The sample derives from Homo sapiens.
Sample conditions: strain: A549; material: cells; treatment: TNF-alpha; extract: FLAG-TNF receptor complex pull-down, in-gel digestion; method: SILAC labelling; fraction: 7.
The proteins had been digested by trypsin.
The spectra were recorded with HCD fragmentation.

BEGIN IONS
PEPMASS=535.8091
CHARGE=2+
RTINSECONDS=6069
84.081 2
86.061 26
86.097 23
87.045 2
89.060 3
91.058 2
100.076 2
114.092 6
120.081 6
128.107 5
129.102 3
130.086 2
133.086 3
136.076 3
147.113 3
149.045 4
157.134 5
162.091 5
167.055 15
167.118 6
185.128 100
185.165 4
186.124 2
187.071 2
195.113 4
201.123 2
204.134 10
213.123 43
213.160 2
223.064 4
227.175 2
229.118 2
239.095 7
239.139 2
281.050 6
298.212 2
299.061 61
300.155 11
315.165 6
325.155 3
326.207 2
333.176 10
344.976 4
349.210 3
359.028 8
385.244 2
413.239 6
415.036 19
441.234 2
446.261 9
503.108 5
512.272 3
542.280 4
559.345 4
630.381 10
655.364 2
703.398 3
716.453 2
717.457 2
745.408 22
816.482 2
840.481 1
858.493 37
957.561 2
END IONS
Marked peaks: 147.113 (y1 +K); 204.134 (y2 +G); 333.176 (y3 +E); 446.261 (y4 +L); 559.345 (y5 +L); 630.381 (y6 +A); 745.408 (y7 +D); 858.493 (y8 +L); 957.561 (y9 +V); 213.123 (b2 +(+42.01)-AV); 326.207 (b3 +L); 441.234 (b4 +D); 512.272 (b5 +A); 129.102 (y1-H2O); 130.086 (y1-NH3); 186.124 (y2-H2O); 315.165 (y3-H2O); 840.481 (y8-H2O); 195.113 (b2-H2O); 86.061 (a1); 185.128 (a2); 298.212 (a3); 413.239 (a4); 185.165 (internal-VL-CO); 187.071 (internal-DA); 201.123 (internal-LD-CO); 213.160 (internal-VL); 227.175 (internal-LL); 229.118 (internal-LD); 300.155 (internal-LDA); 84.081 (immonium K-NH3); 86.097 (immonium L/I)
First choice: (+42.01)-AVLDALLEGK
Posterior probability: 99%
PTMs: acetylation on the N-terminus | Elemental formula: C48H83N11O16 | Monoisotopic mass: 1069.6019 Da | Mass error: +1.6 ppm | Matched intensity: 64% | Observed mass: 1069.604 Da | Order taken from the database: none